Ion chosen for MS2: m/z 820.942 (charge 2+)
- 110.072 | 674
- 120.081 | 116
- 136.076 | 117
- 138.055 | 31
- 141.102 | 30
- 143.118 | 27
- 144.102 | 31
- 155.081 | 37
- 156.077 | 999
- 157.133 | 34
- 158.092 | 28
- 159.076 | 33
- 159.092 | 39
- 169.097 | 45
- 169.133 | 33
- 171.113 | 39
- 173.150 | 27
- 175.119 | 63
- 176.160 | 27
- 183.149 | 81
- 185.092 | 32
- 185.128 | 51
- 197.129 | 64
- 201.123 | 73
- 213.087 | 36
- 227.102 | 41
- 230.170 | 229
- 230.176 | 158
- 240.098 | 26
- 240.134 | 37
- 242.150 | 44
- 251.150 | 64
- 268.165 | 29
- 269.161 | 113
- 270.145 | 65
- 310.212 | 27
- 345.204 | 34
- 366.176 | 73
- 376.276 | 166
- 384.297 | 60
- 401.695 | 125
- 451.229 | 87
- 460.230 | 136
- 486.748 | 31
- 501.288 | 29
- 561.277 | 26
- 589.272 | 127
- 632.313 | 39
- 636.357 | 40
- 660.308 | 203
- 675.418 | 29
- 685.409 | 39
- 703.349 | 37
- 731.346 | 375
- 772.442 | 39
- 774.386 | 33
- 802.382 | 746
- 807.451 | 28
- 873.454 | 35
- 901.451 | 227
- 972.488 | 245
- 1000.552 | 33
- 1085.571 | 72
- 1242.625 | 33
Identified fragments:
110.072  Imm-H
143.118  AV-CO internal
156.077  y1
157.133  AL-CO internal
171.113  AV internal
185.128  AL internal
201.123  LS internal
230.170  tag ion
242.150  AAV internal
251.150  y2-H2O
269.161  y2
345.204  b1
460.230  b2
561.277  a3
589.272  b3
632.313  a4
660.308  b4
703.349  a5
731.346  b5
774.386  a6
802.382  b6
873.454  a7
901.451  b7
972.488  b8
1085.571  b9
Sequences that fit:
- [+229.1629]-DDEAAAVALSSLIH: 99%
Modified residues: a TMT 6/10/11-plex tag on the N-terminus
Molecular formula: C68[13C]4H118N17[15N]O25
Matched intensity: 69%
Cleavages seen: 11 of 13
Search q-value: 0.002
Protein: X-ray repair cross-complementing protein 5 (XRCC5, P13010)
Location: 369-382
Measured neutral mass: 1639.869 Da
Peptide ends: one end was not made by the enzyme

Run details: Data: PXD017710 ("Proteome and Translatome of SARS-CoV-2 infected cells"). The sample material stems from Homo sapiens. The enzyme used for digestion was trypsin. Fragmentation was carried out by HCD, with Q Exactive HF as the instrument.